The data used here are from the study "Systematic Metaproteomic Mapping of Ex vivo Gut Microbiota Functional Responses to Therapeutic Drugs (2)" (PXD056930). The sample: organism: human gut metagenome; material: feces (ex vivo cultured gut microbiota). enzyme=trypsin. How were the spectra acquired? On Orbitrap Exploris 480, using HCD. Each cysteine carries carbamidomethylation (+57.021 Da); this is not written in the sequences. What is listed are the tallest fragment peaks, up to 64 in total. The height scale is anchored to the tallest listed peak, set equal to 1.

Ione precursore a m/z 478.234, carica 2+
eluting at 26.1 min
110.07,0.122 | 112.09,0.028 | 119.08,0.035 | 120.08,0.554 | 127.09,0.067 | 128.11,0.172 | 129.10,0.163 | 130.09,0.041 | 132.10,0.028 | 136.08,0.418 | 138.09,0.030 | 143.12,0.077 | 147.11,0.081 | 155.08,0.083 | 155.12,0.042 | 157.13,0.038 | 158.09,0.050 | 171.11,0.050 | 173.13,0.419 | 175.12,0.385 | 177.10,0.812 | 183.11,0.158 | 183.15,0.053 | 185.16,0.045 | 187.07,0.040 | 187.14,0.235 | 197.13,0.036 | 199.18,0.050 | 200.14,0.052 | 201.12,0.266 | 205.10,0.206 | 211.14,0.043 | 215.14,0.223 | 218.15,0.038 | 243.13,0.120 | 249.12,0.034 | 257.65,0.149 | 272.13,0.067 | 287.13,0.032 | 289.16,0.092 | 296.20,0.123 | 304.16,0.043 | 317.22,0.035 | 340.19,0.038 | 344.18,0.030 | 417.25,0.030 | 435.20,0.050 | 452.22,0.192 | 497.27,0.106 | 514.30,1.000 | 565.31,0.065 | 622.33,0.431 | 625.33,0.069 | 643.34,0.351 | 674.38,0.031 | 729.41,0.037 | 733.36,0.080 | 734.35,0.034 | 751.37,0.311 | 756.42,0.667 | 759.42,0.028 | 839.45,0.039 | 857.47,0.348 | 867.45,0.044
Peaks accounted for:
112.09 imm R-17
120.08 imm F
136.08 imm Y
158.09 y1-17
175.12 y1
177.10 a2
205.10 b2
272.13 y2-17
289.16 y2
435.20 y3-17
452.22 y3
565.31 y4
622.33 y5
733.36 y6-18
734.35 y6-17
751.37 y6
Best match: GFEGLYNR (near certain, 99%)
Mods: none; Intensity explained: 38%; Stretches of unproven order: G1-F2